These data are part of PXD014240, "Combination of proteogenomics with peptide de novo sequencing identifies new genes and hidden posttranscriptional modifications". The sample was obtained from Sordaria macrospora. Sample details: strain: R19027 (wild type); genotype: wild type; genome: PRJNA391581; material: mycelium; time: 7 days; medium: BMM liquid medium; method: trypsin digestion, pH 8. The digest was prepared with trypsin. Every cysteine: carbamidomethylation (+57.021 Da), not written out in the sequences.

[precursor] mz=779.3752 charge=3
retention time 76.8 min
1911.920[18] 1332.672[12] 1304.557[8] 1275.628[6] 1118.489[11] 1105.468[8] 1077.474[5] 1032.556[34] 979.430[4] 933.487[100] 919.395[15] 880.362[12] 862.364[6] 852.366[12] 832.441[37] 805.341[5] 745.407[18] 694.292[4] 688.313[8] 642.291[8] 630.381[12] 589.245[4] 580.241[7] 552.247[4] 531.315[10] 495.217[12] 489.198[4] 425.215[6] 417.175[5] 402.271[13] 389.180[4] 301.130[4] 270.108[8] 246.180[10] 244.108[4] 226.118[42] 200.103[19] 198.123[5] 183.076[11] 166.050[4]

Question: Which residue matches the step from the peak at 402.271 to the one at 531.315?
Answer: The gap amounts to 129.044; the matching residue is glutamate (E) at residue mass 129.043.

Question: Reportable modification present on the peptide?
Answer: Nope.

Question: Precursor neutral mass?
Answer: In daltons, 2335.104, from (m/z − 1.00728) × 3.

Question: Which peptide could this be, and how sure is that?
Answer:
#1 AQPQPGDFYGGWVTSDVEGVVK (0.99)

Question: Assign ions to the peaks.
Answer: 933.49 y9, 226.12 internal-QP, 832.44 y8, 1032.56 y10, 200.10 b2, 745.41 y7, 1911.92 y18, 402.27 y4, 1332.67 y13, 630.38 y6, 495.22 internal-PQPGD, 183.08 b2-NH3, 1118.49 b11, 246.18 y2, 531.32 y5, 1304.56 b12, 270.11 internal-PGD, 642.29 internal-PQPGDF, 580.24 internal-PGDFY, 425.22 b4, 198.12 internal-QP-CO, 417.18 internal-PGDF, 244.11 internal-GW, 301.13 internal-GGW